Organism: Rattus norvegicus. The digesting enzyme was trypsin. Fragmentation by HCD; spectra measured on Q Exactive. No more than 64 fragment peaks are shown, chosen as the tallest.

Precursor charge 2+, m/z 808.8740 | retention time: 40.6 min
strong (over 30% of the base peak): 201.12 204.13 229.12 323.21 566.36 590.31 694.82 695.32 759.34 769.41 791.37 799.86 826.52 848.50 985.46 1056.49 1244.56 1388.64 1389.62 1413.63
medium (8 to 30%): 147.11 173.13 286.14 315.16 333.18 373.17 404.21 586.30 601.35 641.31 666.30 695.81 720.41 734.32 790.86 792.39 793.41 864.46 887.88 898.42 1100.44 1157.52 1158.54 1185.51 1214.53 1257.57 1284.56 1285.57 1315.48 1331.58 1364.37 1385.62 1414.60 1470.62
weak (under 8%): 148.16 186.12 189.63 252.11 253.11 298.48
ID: no reliable match
Observed mass: 1615.733 Da